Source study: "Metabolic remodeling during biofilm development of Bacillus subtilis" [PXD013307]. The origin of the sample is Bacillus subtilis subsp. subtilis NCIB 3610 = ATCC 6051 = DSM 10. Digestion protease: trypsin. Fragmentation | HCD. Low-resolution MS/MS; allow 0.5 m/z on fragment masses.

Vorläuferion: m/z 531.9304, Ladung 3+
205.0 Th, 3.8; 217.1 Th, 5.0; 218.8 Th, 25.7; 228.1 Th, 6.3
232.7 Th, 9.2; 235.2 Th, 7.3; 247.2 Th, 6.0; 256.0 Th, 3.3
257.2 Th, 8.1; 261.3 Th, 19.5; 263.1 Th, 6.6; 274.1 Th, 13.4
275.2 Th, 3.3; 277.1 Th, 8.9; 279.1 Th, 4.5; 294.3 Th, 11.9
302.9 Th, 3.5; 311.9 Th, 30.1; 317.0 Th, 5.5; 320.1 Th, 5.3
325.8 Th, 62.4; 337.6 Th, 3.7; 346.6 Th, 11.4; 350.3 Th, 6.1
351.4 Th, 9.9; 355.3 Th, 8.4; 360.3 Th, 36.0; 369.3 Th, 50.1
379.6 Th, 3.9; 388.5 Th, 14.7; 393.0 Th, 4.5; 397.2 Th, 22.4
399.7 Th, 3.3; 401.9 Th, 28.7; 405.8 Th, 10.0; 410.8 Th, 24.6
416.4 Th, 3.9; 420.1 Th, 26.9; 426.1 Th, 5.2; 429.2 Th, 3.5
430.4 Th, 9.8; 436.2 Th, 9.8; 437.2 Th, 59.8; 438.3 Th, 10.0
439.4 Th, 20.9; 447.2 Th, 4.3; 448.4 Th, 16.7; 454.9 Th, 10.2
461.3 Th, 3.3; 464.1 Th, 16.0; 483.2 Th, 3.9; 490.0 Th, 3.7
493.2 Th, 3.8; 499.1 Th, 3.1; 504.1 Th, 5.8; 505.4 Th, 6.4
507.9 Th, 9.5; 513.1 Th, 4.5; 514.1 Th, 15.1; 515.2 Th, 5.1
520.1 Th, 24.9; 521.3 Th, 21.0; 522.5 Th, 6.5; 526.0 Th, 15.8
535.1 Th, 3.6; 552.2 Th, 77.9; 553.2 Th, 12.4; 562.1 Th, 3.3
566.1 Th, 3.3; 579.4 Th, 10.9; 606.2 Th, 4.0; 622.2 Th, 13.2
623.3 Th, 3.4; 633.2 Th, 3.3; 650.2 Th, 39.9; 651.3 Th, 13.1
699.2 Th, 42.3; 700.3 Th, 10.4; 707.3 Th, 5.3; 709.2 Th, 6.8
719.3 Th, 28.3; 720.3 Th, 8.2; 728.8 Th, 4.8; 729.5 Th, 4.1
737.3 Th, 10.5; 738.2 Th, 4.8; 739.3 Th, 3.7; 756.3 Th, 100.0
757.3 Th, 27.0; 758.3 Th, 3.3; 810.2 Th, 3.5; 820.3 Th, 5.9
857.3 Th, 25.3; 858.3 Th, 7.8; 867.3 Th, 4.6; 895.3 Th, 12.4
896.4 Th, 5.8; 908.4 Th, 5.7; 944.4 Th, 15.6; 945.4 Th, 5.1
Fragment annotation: 274.1 y2; 437.2 y3; 552.2 y4; 699.2 y5; 756.3 y6; 857.3 y7; 429.2 y7(2+); 944.4 y8; 622.2 y11(2+); 728.8 y13(2+); 232.7 b4(2+); 261.3 b5(2+); 650.2 b6; 325.8 b6(2+); 737.3 b7; 369.3 b7(2+); 895.3 b9; 448.4 b9(2+); 579.4 b11(2+); 535.1 y4-NH3; 447.2 b4-NH3; 633.2 b6-NH3; 719.3 b7-H2O; 360.3 b7-H2O(2+); 410.8 b8-H2O(2+); 436.2 a4; 526.0 precursor-H2O(3+); 438.3 y3 isotope; 553.2 y4 isotope; 651.3 b6 isotope; 700.3 y5 isotope; 720.3 b7-H2O isotope; 757.3 y6 isotope; 858.3 y7 isotope; 896.4 b9 isotope; 945.4 y8 isotope
What it could be:
  HRGIGESTGFDYVR (99%)
PTMs: none
Formula: C69H104N22O22
Calculated mass: 1592.7696 Da
Matched intensity: 60%
Bonds covered: 11 of 13
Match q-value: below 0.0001
Protein: Cystathionine gamma-synthase/O-acetylhomoserine (thiol)-lyase (metI, O31631)
Protein's organism: Bacillus subtilis
Measured neutral mass: 1592.769 Da
Order taken from the database: R2-G3, V13-R14